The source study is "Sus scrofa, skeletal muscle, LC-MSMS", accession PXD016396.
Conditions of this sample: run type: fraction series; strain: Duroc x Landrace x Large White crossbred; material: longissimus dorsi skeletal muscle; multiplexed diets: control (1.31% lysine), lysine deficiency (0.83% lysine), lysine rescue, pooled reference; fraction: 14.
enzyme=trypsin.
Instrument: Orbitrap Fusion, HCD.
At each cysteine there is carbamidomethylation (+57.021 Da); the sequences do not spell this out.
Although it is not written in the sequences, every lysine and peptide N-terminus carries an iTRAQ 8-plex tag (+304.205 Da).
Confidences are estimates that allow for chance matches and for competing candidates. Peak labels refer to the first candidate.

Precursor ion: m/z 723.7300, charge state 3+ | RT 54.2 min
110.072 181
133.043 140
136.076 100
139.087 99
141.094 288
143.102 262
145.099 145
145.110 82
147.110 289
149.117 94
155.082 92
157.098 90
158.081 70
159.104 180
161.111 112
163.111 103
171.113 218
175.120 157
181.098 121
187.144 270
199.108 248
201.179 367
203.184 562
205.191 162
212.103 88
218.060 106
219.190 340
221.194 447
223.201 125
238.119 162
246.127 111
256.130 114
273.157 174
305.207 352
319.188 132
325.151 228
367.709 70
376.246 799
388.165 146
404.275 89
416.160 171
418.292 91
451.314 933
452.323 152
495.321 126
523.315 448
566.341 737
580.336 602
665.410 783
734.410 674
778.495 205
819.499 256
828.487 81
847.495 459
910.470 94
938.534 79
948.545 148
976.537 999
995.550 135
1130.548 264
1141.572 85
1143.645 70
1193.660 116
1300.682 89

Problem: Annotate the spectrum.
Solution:
y1	451.314
y2	566.341
y3	665.410
y4	778.495
y5	938.534
y6	995.550
y8	1193.660
b1	376.246
b2	523.315
b3	580.336
b5	734.410
b6	847.495
b7	976.537
a2	495.321
a6	819.499
a7	948.545
GP internal	155.082
GL internal	171.113
PT-18 internal	181.098
PT internal	199.108
GPG internal	212.103
GC internal	218.060
PTG-18 internal	238.119
PTG internal	256.130
PTGC internal	416.160
imm. C(cam)	133.043

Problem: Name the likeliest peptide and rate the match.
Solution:
- AFGPGLEPTGCIVDK 0.99

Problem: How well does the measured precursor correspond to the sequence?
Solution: By calculation the m/z is 723.7326, which means an error of -3.7 ppm.